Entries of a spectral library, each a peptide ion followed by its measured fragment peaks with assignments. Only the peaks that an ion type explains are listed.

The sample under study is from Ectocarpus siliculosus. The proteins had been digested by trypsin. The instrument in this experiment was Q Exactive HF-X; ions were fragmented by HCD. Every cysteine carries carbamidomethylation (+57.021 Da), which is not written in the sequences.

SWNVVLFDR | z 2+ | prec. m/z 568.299
<peaks>
(86.097,776) (immonium L/I)
(87.056,248) (immonium N)
(120.081,383) (immonium F)
(159.091,109) (immonium W)
(175.119,657) (y1+)
(246.124,999) (a2+)
(274.119,800) (b2+)
(388.162,308) (b3+)
(426.273,93) (int. NVVL)
(437.214,197) (y3+)
(487.226,96) (b4+)
(550.299,483) (y4+)
(649.367,802) (y5+)
(748.434,351) (y6+)
(862.478,841) (y7+)
</peaks>
Confidence in the match: high

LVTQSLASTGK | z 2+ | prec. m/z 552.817
<peaks>
(84.045,90) (immonium Q-NH3)
(84.081,213) (immonium K-NH3)
(86.097,633) (immonium L/I)
(101.071,54) (immonium Q)
(129.103,588) (y1-H2O+)
(130.086,244) (y1-NH3+)
(147.113,441) (y1+)
(159.076,52) (int. AS)
(185.165,999) (a2+)
(201.124,87) (int. VT)
(204.135,73) (y2+)
(212.103,42) (int. TQ-H2O)
(213.160,413) (b2+)
(230.114,209) (int. TQ)
(305.182,78) (y3+)
(392.215,140) (y4+)
(437.734,79) (y9-H2O++)
(438.230,49) (y9-NH3++)
(463.251,160) (y5+)
(487.272,65) (y10-H2O++)
(543.812,66) (precursor-H2O++)
(576.339,89) (y6+)
(663.368,385) (y7+)
(774.397,62) (y8-NH3+)
(892.473,558) (y9+)
</peaks>
Confidence in the match: high

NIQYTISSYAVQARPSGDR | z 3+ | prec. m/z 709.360
<peaks>
(175.119,299) (y1+)
(183.113,135) (int. IS-H2O)
(200.140,860) (a2+)
(201.123,174) (int. IS)
(228.135,268) (b2+)
(242.150,65) (int. IQ)
(264.134,75) (int. QY-CO)
(292.130,69) (int. QY)
(322.139,38) (int. SYA)
(339.167,53) (b3-NH3+)
(356.193,241) (b3+)
(528.781,39) (y10++)
(531.253,89) (y5+)
(602.293,45) (b5-H2O+)
(603.281,35) (b5-NH3+)
(610.317,78) (y11++)
(653.829,195) (y12++)
(688.344,46) (y13-H2O++)
(697.345,726) (y13++)
(753.886,400) (y14++)
(795.408,51) (y15-H2O++)
(804.411,821) (y15++)
(869.421,38) (y8-NH3+)
(876.937,64) (y16-H2O++)
(877.440,80) (y16-H2O++ isotope)
(885.942,999) (y16++)
(940.970,148) (y17-H2O++)
(941.462,290) (y17-NH3++)
(949.973,726) (y17++)
(968.500,56) (y9-NH3+)
</peaks>
Confidence in the match: high

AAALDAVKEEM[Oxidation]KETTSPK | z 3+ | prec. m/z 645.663
<peaks>
(143.082,806) (b2+)
(147.113,167) (y1+)
(157.134,201) (int. AL-CO)
(185.092,97) (int. SP)
(185.129,139) (int. AL)
(214.119,834) (b3+)
(226.154,95) (y2-H2O+)
(244.166,367) (y2+)
(299.209,111) (int. AVK)
(300.155,199) (int. ALD)
(331.197,137) (y3+)
(371.190,102) (int. AALD)
(533.297,115) (y5+)
(574.626,174) (y15+++)
(598.304,255) (y16+++)
(621.980,96) (y17+++)
(622.320,148) (y17+++ isotope)
(624.333,105) (precursor-CH4SO+++)
(662.330,366) (y6+)
(711.858,166) (y12++)
(715.382,117) (y13-CH4SO++)
(747.381,379) (y13++)
(772.894,355) (y14-CH4SO++)
(795.885,87) (y14-H2O++)
(796.385,102) (y14-NH3++)
(804.893,999) (y14++)
(829.437,206) (y15-CH4SO++)
(861.435,477) (y15++)
(864.955,289) (y16-CH4SO++)
(896.955,532) (y16++)
(1195.553,114) (y10+)
</peaks>
Confidence in the match: high